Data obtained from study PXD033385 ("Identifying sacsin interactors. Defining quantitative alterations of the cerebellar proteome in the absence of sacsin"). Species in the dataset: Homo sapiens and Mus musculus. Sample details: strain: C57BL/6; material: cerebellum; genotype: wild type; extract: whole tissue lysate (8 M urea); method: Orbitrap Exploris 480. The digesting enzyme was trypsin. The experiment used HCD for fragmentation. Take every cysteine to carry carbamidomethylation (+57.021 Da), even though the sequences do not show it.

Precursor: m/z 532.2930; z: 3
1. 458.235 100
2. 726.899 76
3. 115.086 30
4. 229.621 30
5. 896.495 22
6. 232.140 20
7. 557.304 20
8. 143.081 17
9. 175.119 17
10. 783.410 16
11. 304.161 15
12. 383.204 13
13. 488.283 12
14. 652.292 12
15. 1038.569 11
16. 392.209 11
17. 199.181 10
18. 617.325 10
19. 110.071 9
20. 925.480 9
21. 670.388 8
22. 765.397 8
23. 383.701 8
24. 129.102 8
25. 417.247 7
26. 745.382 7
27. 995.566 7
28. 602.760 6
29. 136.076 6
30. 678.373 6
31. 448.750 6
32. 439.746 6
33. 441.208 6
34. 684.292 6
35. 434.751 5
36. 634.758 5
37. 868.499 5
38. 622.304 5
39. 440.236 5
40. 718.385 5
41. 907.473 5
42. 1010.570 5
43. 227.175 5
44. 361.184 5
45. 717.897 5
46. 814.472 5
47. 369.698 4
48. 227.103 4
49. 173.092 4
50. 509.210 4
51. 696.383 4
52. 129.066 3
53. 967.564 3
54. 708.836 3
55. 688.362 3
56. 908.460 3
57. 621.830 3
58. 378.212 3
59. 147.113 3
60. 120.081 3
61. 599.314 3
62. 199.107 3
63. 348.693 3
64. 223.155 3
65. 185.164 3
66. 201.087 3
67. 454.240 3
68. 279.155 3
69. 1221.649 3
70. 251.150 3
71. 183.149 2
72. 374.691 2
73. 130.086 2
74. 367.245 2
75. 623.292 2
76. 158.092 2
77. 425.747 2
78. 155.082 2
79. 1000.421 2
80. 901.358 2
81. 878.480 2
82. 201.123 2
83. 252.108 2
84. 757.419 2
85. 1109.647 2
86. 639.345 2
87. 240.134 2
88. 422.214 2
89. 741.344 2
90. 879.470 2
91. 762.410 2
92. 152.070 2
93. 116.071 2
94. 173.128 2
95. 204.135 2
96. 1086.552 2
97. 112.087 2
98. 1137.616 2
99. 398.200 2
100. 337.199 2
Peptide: AAPLRTGNGSLVPEGR
Estimated probability: 0.99
Chemical formula: C67H115N23O22
Calculated monoisotopic mass: 1593.8587 Da
Error: -1.0 ppm
Share of listed intensity explained: 55%
Backbone bonds with an ion: 12 of 15
Protein: calcium/calmodulin-dependent protein kinase (Camk2g, A0A2I3BQP6)
Protein's organism: Mus musculus
Order not shown by the fragments: T6-G9
Fragment matches: 175.119 -> y1, 232.140 -> y2, 361.184 -> y3, 458.235 -> y4, 229.621 -> y4^2, 557.304 -> y5, 279.155 -> y5^2, 670.388 -> y6, 757.419 -> y7, 1086.552 -> y11, 621.830 -> y12^2, 678.373 -> y13^2, 726.899 -> y14^2, 762.410 -> y15^2, 143.081 -> b2, 240.134 -> b3, 925.480 -> b10, 1038.569 -> b11, 158.092 -> y1-NH3, 441.208 -> y4-NH3, 717.897 -> y14-H2O^2, 718.385 -> y14-NH3^2, 907.473 -> b10-H2O, 908.460 -> b10-NH3, 454.240 -> b10-H2O^2, 115.086 -> a2, 1010.570 -> a11, 173.128 -> int. SL-CO, 199.107 -> int. PE-CO, 201.123 -> int. SL, 227.103 -> int. PE, 367.245 -> int. PLR, 112.087 -> immonium R-NH3